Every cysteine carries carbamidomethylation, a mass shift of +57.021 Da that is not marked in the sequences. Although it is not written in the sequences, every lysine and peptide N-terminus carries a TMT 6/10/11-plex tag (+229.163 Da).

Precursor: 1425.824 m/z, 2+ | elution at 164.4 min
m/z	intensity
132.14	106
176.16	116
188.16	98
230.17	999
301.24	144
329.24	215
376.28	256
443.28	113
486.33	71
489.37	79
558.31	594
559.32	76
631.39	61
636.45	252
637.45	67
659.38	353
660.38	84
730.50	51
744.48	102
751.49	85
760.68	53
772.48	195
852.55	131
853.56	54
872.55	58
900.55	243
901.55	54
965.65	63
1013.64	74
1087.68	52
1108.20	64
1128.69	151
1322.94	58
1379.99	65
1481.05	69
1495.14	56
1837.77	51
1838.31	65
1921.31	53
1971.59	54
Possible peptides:
- VNDTIQIDLETGKITDFIK [0.99]
Modified residues: only the fixed ones | Formula: C120[13C]12H219N26[15N]3O39 | Calculated monoisotopic mass: 2849.6359 Da | Explained intensity: 68% | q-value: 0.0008 | Species: Mus musculus | Stretches of unproven order: L9-E10
Fragment matches:
mz,ion
376.28,y1 +K
489.37,y2 +I
636.45,y3 +F
751.49,y4 +D
852.55,y5 +T
965.65,y6 +I
1322.94,y7 +K
1379.99,y8 +G
1481.05,y9 +T
329.24,b1 +V
443.28,b2 +N
558.31,b3 +D
659.38,b4 +T
772.48,b5 +I
900.55,b6 +Q
1013.64,b7 +I
1128.69,b8 +D
1108.20,b16²⁺
1087.68,y15-H2O²⁺
301.24,a1
631.39,a4
744.48,a5
872.55,a6
559.32,b3 iso1
637.45,y3 iso1
660.38,b4 iso1
853.56,y5 iso1
901.55,b6 iso1

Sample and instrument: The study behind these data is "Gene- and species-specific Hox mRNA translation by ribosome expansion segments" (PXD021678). Derived from Mus musculus. Experimental condition: strain: FVB; material: embryo lysate; time: embryonic day 11.5; extract: 4xS1m aptamer RNA pulldown, RNase A eluate. The digestion used trypsin. Spectra were acquired by HCD fragmentation; the instrument was LTQ Orbitrap Elite. Fragment masses are of low resolution, good to about 0.5 m/z.